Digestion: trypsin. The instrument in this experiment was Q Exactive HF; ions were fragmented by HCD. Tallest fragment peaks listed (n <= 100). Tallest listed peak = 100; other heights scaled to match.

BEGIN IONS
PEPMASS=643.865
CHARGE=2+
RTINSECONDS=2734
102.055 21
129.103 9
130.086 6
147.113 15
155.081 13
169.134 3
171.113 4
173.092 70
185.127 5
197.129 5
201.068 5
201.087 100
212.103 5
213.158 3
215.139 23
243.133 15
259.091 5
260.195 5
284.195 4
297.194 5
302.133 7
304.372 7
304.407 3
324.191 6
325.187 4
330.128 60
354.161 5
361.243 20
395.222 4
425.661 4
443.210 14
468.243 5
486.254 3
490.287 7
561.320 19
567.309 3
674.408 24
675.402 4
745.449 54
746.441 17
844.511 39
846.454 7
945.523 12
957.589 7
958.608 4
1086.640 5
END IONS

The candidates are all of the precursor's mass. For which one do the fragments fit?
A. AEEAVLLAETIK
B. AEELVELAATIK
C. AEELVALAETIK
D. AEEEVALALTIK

C fits best. Counting the matched b and y ions gives 10 for A, 10 for B, 13 for C and 7 for D.

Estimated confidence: 0.99
Annotation: imm(E) (102.055), y1-H2O+ (129.103), y1-NH3+ (130.086), y1+ (147.113), internal-VA (171.113), a2+ (173.092), internal-AL (185.127), internal-TI-H2O (197.129), b2+ (201.087), internal-LV (213.158), internal-TI (215.139), internal-EL (243.133), internal-EE (259.091), y2+ (260.195), internal-LVA (284.195), a3+ (302.133), b3+ (330.128), y3+ (361.243), b4+ (443.210), y4+ (490.287), y5+ (561.320), y6+ (674.408), y7+ (745.449), y8+ (844.511), y9+ (957.589), y10+ (1086.640)